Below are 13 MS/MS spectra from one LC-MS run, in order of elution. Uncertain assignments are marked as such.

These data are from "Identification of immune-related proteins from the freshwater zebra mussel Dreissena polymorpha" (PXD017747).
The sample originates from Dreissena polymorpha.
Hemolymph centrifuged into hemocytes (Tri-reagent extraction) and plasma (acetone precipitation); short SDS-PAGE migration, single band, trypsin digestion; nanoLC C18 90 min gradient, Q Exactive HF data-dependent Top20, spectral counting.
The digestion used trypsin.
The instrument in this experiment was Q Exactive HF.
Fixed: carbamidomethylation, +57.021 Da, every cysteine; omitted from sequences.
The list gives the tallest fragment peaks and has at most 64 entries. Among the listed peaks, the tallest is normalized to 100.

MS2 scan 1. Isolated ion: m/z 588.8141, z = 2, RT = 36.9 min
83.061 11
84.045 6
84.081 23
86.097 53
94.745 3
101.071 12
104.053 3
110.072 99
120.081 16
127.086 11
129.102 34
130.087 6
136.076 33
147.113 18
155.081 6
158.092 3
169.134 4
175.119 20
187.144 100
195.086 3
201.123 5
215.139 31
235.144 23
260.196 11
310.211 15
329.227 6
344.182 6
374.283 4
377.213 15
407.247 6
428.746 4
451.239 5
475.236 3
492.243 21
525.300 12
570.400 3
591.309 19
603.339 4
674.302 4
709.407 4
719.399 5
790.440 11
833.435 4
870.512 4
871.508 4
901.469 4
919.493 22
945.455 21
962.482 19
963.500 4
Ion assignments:
187.14	a2
86.10	imm L/I
215.14	b2
492.24	y4
945.46	y8-17
175.12	y1
591.31	y5
962.48	y8
377.21	y3
344.18	b3
84.05	imm E-18
451.24	b8^2+
901.47	b8
833.44	y7
158.09	y1-17
First choice: TIEAK(carb)VDTTR 0.30
Observed mass: 1175.614 Da

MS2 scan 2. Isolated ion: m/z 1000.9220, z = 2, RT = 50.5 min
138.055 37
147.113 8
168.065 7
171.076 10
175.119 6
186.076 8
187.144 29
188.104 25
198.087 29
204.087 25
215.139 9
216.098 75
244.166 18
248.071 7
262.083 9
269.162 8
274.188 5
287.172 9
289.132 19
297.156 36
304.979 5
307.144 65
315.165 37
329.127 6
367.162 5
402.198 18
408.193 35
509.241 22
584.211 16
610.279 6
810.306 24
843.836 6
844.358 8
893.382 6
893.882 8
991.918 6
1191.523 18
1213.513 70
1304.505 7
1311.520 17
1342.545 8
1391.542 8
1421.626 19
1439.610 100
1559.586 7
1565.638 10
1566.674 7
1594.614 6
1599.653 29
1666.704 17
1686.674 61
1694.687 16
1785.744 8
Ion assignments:
1439.61	y12
216.10	b2
307.14	y2
1686.67	y14
315.17	b3
297.16	b3-18
408.19	y3
1599.65	y13
198.09	b2-18
188.10	a2
810.31	b7
509.24	y4
1421.63	y12-18
289.13	y2-18
1191.52	y10
402.20	b4
1666.70	a15
1694.69	b15
262.08	int. TC
287.17	a3
147.11	y1
1785.74	y15
893.88	y15^2+ M+1
1342.55	y11
1391.54	b12
1304.51	b11
248.07	int. SC
610.28	y5
991.92	precursor-18^2+
893.38	y15^2+
843.84	y14^2+
First choice: NTVSCPEPSYFSTTTCK with a sodium ion in place of a proton (+21.982 Da) (unlocalised) 0.90
Observed mass: 1999.829 Da

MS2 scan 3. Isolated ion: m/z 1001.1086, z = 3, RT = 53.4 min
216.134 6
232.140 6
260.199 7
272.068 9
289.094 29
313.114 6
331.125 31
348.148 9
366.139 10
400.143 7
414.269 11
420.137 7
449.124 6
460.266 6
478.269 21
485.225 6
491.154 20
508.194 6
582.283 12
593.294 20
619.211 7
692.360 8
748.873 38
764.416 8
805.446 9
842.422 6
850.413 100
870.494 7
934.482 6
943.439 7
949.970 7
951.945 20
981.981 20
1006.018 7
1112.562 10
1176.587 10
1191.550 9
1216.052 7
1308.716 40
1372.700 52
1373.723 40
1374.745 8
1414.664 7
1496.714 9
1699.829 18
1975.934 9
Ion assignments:
1372.70	y12
1308.72	y12-64
331.13	b3
478.27	y4
491.15	b4
593.29	y5
981.98	y17^2+
414.27	y4-64
1176.59	y10
1191.55	y20^2+
805.45	y7
692.36	y6
260.20	y2
619.21	b5
420.14	int. QCM
870.49	y8-64
934.48	y8
313.11	b3-18
449.12	int. CQC
First choice: SDQCQCMQSQCSKPVNQELVDM(ox)ALK selected as M+1 0.99
Bonds covered: 12 of 24
Observed mass: 3000.304 Da (M+1 peak)

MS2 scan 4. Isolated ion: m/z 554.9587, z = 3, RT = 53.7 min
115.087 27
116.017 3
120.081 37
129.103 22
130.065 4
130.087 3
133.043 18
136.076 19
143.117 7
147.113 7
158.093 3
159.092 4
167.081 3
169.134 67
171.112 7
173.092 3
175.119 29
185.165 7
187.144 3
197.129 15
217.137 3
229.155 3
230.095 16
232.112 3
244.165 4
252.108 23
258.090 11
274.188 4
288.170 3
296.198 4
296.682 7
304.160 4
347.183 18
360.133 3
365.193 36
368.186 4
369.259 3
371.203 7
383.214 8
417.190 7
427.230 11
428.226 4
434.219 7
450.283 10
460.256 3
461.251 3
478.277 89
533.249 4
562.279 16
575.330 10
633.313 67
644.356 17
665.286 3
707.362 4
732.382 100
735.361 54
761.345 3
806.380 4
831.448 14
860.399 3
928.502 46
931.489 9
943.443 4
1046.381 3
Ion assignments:
732.38	y6
478.28	b4
169.13	int. PV-28
633.31	y5
735.36	b6
928.50	y8
365.19	b3
175.12	y1
252.11	b2
347.18	b3-18
133.04	imm C(cam)
230.10	int. PC-28
562.28	y4
197.13	int. PV
831.45	y7
258.09	int. PC
450.28	a4
575.33	b5
931.49	b8
171.11	int. VA
143.12	int. VA-28
434.22	y3
417.19	y3-17
707.36	a6
274.19	y2
368.19	b6^2+
296.20	int. PVV
158.09	y1-17
360.13	int. AQC
288.17	b5^2+
461.25	b4-17
First choice: HNLLPCPVVAQCVR 0.75
Observed mass: 1661.854 Da

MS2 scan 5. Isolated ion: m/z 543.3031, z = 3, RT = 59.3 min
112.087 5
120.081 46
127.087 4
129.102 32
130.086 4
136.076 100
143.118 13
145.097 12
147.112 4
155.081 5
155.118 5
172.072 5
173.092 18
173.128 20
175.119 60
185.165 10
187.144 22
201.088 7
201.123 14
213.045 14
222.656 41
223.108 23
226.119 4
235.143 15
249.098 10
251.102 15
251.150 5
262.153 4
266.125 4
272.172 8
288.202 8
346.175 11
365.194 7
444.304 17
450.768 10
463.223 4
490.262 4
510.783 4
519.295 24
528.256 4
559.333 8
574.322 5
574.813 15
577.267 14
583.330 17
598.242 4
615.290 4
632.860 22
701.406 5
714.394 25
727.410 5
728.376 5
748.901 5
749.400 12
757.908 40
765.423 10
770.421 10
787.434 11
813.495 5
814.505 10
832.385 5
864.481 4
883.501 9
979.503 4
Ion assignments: none
First choice: no confident match
Observed mass: 1626.887 Da

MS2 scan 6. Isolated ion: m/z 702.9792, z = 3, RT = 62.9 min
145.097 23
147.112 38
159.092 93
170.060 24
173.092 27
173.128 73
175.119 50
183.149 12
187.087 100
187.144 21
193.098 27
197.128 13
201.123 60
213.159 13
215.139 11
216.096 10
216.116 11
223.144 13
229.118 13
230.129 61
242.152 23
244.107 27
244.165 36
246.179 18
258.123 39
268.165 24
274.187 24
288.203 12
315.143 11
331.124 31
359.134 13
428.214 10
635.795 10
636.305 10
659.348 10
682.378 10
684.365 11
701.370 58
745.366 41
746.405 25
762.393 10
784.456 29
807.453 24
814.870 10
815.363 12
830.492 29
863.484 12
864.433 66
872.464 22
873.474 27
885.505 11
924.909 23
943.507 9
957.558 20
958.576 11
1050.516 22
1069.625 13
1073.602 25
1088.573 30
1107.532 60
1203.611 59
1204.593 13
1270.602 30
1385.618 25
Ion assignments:
159.09	imm W
864.43	y7
230.13	a2
1107.53	y9
701.37	y6
258.12	b2
147.11	y1
1270.60	y10
1385.62	y11
924.91	y15^2+
1050.52	y8
359.13	int. GWD
315.14	b3
814.87	y13^2+
635.80	y10^2+
First choice: AWGYGWDYGWYSSSHRK selected as M+1 0.98
Bonds covered: 10 of 16
Observed mass: 2105.916 Da (M+1 peak)

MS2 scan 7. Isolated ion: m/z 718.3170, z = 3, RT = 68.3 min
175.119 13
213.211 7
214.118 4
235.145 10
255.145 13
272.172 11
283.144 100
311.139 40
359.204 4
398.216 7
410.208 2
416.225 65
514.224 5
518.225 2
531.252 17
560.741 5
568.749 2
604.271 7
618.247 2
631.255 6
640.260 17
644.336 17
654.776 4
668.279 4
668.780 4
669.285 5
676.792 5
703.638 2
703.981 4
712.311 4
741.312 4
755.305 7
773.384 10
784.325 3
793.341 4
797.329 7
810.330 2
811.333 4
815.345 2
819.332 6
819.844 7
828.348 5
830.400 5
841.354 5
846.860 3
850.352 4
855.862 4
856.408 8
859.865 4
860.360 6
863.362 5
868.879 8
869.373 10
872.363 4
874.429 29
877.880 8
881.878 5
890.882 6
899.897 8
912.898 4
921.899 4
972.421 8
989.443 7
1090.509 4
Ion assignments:
283.14	a2
416.23	y4
311.14	b2
874.43	y8
644.34	y6
531.25	y5
255.15	y2-17
175.12	y1
272.17	y2
773.38	y7
972.42	y9-17
856.41	y8-18
398.22	y4-18
989.44	y9
863.36	y16-18^2+
514.22	y5-17
921.90	y17^2+
1090.51	y10
712.31	precursor-18^3+
912.90	y17-18^2+
872.36	y16^2+
359.20	y3
214.12	int. VN
815.35	y15^2+
410.21	b3
First choice: FYVNSEATLTDTELDGSPR with a calcium ion in place of two protons (+37.947 Da); the site is not settled 0.90
Observed mass: 2151.929 Da

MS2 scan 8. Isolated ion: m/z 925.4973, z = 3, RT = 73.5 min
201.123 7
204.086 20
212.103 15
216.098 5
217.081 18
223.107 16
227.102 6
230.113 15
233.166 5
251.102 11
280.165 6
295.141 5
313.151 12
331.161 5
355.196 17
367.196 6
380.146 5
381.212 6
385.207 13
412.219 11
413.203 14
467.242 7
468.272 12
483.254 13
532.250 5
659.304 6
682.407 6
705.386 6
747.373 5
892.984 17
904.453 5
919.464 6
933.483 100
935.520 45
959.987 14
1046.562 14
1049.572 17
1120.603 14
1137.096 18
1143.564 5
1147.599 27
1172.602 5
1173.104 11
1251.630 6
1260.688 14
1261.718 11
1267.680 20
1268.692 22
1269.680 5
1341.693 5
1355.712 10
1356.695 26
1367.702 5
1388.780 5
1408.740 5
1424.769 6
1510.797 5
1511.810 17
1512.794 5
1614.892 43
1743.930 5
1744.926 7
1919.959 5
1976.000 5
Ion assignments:
933.48	y9
1614.89	y15
1147.60	y11
1137.10	y21^2+
355.20	int. PEK
212.10	b2-18
230.11	b2
413.20	b4-17
1260.69	y12
1046.56	y10
483.25	b5-18
313.15	b3-18
412.22	b4-18
1173.10	y22^2+ M+1
201.12	int. TV
467.24	y9^2+
1744.93	y16 M+1
682.41	int. PEKITI
659.30	int. PTVTME
227.10	int. EP
919.46	precursor-17^3+
705.39	y7
1172.60	y22^2+
331.16	b3
1976.00	y18
1388.78	y13
1743.93	y16
First choice: QTTVAPTVTMEPEKITIPMGTTGTLR selected as M+1 0.90
Bonds covered: 13 of 25
Observed mass: 2773.470 Da (M+1 peak)

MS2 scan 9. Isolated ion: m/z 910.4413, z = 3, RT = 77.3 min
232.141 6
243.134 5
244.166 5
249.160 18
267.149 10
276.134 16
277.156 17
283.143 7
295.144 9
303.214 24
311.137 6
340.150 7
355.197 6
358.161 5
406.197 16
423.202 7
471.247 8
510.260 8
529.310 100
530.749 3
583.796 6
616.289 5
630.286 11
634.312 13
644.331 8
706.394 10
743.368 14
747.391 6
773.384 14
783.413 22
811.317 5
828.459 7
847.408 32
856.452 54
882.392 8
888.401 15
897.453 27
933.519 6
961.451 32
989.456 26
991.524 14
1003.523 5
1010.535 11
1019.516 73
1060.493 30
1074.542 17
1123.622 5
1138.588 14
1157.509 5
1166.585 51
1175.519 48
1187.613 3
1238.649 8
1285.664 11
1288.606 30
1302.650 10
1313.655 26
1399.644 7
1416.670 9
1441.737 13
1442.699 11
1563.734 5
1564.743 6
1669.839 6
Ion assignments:
529.31	y4
1019.52	b8
856.45	b7
1166.59	b9
1175.52	y10
1060.49	y9
1288.61	y11
989.46	y8
1313.66	b10
303.21	y2
249.16	int. LY-28
277.16	int. LY
276.13	int. FQ
888.40	y7
743.37	b6
1138.59	a9
991.52	a8
773.38	y6
1285.66	a10
630.29	b5
267.15	int. FF-28
1416.67	y12
295.14	int. FF
644.33	y5
510.26	b8^2+
828.46	a7
283.14	int. YF-28
1399.64	y12-17
423.20	int. FFQ
583.80	b9^2+
1669.84	b13
311.14	int. YF
355.20	int. PQ(deam)K
1564.74	y13 M+1
243.13	int. EL
1563.73	y13
1157.51	y10-18
530.75	y9^2+
First choice: NTREELLYFFQLDATDEDPQ(deam)KR 0.85
Bonds covered: 15 of 21
Observed mass: 2728.302 Da

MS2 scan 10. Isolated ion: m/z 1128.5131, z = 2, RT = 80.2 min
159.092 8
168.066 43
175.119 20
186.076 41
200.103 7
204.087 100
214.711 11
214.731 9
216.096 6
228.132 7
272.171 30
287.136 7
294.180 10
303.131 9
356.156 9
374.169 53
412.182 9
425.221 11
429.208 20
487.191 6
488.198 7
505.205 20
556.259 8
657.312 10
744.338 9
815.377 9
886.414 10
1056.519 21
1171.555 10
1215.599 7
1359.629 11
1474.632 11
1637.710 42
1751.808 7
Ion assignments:
374.17	b4
1637.71	y15
1056.52	y10
505.21	b5
1474.63	y14
425.22	y3
1359.63	y13
294.18	y2
1171.56	y11
886.41	y8
657.31	y5
815.38	y7
356.16	b4-18
744.34	y6
303.13	b3
556.26	y4
287.14	int. SQA
200.10	int. QA
487.19	b5-18
216.10	int. SQ
First choice: SSQAMIYDSTDGLAASTMMFK selected as M+1 0.99
Bonds covered: 15 of 20
Observed mass: 2255.012 Da (M+1 peak)

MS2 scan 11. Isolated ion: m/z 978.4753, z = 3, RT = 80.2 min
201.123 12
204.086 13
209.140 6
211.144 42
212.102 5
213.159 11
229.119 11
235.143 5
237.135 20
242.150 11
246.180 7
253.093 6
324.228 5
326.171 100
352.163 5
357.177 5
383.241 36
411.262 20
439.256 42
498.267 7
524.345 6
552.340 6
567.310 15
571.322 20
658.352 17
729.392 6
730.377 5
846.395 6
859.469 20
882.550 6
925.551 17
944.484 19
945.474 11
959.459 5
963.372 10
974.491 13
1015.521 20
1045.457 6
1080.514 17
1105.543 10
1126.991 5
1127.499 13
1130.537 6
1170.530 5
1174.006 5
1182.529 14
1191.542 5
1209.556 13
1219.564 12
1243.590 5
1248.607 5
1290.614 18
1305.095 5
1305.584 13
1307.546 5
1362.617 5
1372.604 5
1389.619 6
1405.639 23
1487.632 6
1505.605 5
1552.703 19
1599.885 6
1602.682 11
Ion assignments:
326.17	int. PLD
439.26	b4
211.14	b2
383.24	y3
1405.64	y12
411.26	a4
1015.52	b9
859.47	y7
1552.70	y13
1290.61	y11
567.31	int. PLDIQ
1182.53	y20-17^2+
1209.56	b21-17^2+
1127.50	y19^2+ M+1
974.49	y8
1219.56	y10
1105.54	y9
246.18	y2
498.27	y4
1045.46	y18^2+
552.34	b5
524.35	a5
1305.10	y22^2+
357.18	int. DIQ
1126.99	y19^2+
730.38	int. PLDIQY
959.46	y16^2+
324.23	b3
352.16	int. DHV
First choice: IPLDIQYGDIDHFDANMDFTLDHVK selected as M+1 0.90
Bonds covered: 17 of 24
Observed mass: 2932.404 Da (M+1 peak)

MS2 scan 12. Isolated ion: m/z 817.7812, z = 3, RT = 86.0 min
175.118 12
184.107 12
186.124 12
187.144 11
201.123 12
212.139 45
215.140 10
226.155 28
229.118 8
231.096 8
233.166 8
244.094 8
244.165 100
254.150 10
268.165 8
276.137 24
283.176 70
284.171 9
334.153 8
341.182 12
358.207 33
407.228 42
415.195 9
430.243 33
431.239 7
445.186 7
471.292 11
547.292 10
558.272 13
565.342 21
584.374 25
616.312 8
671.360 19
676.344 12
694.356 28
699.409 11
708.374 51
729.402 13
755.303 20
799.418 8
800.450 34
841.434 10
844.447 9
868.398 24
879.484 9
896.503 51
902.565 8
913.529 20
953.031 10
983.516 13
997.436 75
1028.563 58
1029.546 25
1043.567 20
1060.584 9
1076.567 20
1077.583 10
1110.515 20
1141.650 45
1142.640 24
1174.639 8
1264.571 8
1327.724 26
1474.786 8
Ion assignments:
244.17	y2
283.18	int. PGK
1028.56	y9
896.50	y8-17
212.14	b2-64
1141.65	y10
800.45	y7
358.21	y3
430.24	int. FPGK
226.16	y2-18
694.36	b6
1327.72	y11
584.37	y5
276.14	b2
913.53	y8
729.40	int. PGKFWL
341.18	y3-17
676.34	b6-18
699.41	y6
471.29	y4
547.29	b5
415.20	int. WLD
1474.79	y12
First choice: M(ox)KGTIFPGKFWLDITDLLNPK selected as M+1 0.65; alternatively M(ox)KGTIFPGKFWIDITDLLNPK selected as M+1 0.30
The sequence fits with Ile and with Leu.
Observed mass: 2450.322 Da (M+1 peak)

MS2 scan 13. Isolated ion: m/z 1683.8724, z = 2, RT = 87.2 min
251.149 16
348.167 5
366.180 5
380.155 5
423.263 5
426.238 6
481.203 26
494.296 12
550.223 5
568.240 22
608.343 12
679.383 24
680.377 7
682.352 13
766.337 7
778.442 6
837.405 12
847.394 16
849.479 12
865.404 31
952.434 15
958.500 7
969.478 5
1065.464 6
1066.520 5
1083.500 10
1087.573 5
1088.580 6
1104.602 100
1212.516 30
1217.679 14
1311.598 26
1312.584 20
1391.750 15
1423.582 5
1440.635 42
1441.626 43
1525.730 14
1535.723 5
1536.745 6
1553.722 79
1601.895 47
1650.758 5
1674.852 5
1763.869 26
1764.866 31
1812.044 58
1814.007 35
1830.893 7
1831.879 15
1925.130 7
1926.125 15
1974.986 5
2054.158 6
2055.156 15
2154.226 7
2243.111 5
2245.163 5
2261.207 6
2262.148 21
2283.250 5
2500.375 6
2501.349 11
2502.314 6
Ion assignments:
1104.60	y11
1553.72	b14
1812.04	y18
1601.90	y16
1441.63	b13 M+1
1440.64	b13
865.40	b8
1764.87	b16 M+1
1212.52	b11
1311.60	b12
481.20	b4
1763.87	b16
679.38	y6
568.24	b5
847.39	b8-18
251.15	b2
1926.13	y19 M+1
1391.75	y14
952.43	b9
2055.16	y20 M+1
1525.73	a14
1217.68	y12
494.30	y4
608.34	y5
849.48	y8
1925.13	y19
766.34	b7
1065.46	b10-18
778.44	y7
2500.38	y24
426.24	int. PGTAV
2054.16	y20
1088.58	y11-17 M+1
366.18	b3
1535.72	b14-18
550.22	b5-18
348.17	b3-18
2243.11	b21-18
1087.57	y11-17
423.26	y3
1650.76	b15
First choice: HLDDSPTVSMEVELPLPLSSLPGTAVANAYIK selected as M+2 0.99
Bonds covered: 22 of 31
Observed mass: 3365.730 Da (M+2 peak)